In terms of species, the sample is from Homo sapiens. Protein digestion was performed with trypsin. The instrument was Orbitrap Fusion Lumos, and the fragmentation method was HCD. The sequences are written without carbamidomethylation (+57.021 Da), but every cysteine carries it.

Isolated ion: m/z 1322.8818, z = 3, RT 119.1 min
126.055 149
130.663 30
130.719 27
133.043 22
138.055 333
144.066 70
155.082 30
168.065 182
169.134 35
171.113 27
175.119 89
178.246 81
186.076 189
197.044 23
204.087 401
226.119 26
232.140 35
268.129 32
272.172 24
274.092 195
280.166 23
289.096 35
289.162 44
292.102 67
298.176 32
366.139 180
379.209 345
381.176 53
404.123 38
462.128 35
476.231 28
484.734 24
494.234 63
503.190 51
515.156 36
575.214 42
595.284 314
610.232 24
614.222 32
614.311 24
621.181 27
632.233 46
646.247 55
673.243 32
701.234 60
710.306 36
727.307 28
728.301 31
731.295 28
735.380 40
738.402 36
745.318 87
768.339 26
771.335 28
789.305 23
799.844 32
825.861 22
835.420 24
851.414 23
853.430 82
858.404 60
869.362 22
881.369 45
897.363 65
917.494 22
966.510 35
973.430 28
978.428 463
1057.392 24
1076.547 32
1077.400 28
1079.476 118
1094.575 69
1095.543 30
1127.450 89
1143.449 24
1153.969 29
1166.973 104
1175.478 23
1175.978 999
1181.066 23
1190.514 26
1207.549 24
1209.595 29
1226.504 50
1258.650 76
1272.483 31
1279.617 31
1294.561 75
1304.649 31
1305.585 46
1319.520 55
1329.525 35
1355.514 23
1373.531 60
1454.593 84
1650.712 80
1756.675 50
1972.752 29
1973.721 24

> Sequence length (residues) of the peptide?
It has 36 residues.

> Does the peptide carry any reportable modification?
Yes, the peptide is modified: deamidation on N31 and deamidation on N33.

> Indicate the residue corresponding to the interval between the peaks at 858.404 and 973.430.
Spacing 115.026 -> aspartate (D), residue mass 115.027.

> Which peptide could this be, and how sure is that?
IECQDVLDCADPVTPPGECCPVCSQTPGGGN[Deamidated]TN[Deamidated]FGR
Est. probability: 0.98

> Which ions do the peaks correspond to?
- Imm-C(cam), 133.043
- int(PG), 155.082
- y1, 175.119
- y2, 232.140
- int(PVT-H2O), 280.166
- int(CQ), 289.096
- int(PVT), 298.176
- y3, 379.209
- int(PPGE), 381.176
- int(CQD), 404.123
- int(DCAD), 462.128
- y4, 494.234
- int(CQDV), 503.190
- y5, 595.284
- b5, 646.247
- int(PPGECC), 701.234
- y6, 710.306
- b6-H2O, 727.307
- b6, 745.318
- y16^2, 825.861
- b7, 858.404
- y9, 881.369
- y17-NH3^2, 897.363
- b8, 973.430
- y10, 978.428
- y11, 1079.476
- y21^2, 1127.450
- y22-H2O^2, 1166.973
- y22^2, 1175.978
- y12-NH3, 1190.514
- y23^2, 1226.504
- y13, 1294.561
- b11, 1319.520
- y14, 1454.593
- y16, 1650.712